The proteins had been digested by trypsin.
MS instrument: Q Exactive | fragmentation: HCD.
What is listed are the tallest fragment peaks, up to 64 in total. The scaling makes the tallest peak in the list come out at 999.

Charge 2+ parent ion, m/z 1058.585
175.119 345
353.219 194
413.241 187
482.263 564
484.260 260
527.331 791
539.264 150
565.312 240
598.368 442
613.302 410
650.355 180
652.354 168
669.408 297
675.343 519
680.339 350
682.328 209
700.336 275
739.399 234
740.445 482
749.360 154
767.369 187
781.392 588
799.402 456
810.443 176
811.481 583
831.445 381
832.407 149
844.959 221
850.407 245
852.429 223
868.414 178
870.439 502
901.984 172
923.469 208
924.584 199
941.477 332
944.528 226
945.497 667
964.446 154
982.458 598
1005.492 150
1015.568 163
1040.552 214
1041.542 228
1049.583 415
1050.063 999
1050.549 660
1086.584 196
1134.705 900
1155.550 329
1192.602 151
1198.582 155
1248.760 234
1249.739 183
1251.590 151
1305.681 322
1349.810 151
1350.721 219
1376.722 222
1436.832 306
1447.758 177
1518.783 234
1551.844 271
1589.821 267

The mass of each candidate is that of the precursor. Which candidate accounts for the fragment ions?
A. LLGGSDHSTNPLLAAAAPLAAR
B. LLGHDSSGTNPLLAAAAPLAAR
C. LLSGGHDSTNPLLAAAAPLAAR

(C)
Count of matched b and y ions: 22 for A, 19 for B and 25 for C.

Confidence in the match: secure, 99%
Labelled peaks: prec-NH3++ at 1050.063; y12 at 1134.705; y5 at 527.331; y20++ at 945.497; b10 at 982.458; y9 at 811.481; y8 at 740.445; y6 at 598.368; prec-H2O++ at 1049.583; b7 at 680.339; y1 at 175.119; b13 at 1305.681; y15 at 1436.832; y7 at 669.408; y16 at 1551.844; b17 at 1589.821; b9-H2O at 850.407; b6 at 565.312; y13 at 1248.760; b16 at 1518.783; b14 at 1376.722; y17++ at 844.959; b4-H2O at 353.219; b8 at 767.369; b9 at 868.414; b15 at 1447.758; y19++ at 901.984; b10-H2O at 964.446; b8-H2O at 749.360; b12 at 1192.602; y14 at 1349.810